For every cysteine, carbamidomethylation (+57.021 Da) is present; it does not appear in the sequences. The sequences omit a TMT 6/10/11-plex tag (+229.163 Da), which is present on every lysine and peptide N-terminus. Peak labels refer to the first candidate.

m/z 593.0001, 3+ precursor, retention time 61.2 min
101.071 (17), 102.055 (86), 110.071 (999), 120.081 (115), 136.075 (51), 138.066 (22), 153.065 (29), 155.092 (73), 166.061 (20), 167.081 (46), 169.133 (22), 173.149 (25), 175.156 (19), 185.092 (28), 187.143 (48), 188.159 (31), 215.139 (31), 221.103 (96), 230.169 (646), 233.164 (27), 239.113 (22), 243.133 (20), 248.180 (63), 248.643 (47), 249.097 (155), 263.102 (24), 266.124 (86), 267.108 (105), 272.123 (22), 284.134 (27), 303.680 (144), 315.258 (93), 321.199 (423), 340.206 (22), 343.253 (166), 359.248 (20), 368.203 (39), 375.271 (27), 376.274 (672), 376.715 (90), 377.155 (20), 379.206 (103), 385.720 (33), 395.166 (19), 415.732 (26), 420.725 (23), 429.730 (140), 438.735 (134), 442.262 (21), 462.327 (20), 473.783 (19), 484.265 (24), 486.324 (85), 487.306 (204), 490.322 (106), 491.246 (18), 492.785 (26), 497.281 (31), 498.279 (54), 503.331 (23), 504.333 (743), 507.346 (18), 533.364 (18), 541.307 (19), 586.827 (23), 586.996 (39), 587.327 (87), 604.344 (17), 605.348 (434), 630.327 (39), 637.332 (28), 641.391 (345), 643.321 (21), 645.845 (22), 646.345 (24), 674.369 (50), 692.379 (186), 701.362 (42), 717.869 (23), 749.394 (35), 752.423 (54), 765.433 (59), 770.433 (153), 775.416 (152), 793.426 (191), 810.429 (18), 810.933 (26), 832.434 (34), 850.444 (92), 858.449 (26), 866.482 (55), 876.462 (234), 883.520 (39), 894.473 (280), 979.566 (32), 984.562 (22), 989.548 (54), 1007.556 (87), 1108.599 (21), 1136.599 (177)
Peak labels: 376.274 = y1; 504.333 = y2; 641.391 = y3; 321.199 = y3^2+; 770.433 = y4; 385.720 = y4^2+; 883.520 = y5; 442.262 = y5^2+; 984.562 = y6; 492.785 = y6^2+; 586.827 = y8^2+; 717.869 = y10^2+; 343.253 = b1; 490.322 = b2; 605.348 = b3; 692.379 = b4; 793.426 = b5; 894.473 = b6; 1007.556 = b7; 1136.599 = b8; 637.332 = b9^2+; 701.362 = b10^2+; 359.248 = y1-NH3; 486.324 = y2-H2O; 487.306 = y2-NH3; 752.423 = y4-H2O; 376.715 = y4-H2O^2+; 866.482 = y5-NH3; 674.369 = b4-H2O; 775.416 = b5-H2O; 876.462 = b6-H2O; 989.548 = b7-H2O; 315.258 = a1; 462.327 = a2; 765.433 = a5; 979.566 = a7; 1108.599 = a8; 586.996 = precursor-H2O^3+; 587.327 = precursor-NH3^3+; 187.143 = int. TL-CO; 215.139 = int. TL; 239.113 = int. EH-CO; 243.133 = int. LE; 249.097 = int. EH-H2O; 263.102 = int. FD; 266.124 = int. HQ; 267.108 = int. EH; 377.155 = int. EHQ-H2O; 395.166 = int. EHQ; 101.071 = immonium Q; 102.055 = immonium E; 110.071 = immonium H; 120.081 = immonium F; 230.169 = whole tag
Best hit: LFDSTTLEHQK (very strong, 99%)
Calculated mass: 1775.9823 Da; Matched intensity: 81%; Bond coverage: 10 of 10; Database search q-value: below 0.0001; Organism: Mus musculus; Order taken from the database: none

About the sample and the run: Sample origin: Mus musculus. Experimental condition: material: CD4+ T cell blasts; extract: streptavidin affinity purification; mixed: p110δ-AviTag vs control pull-down, unstimulated vs TCR-stimulated. enzyme=trypsin. Tandem mass spectra were obtained on Q Exactive Plus by means of HCD fragmentation.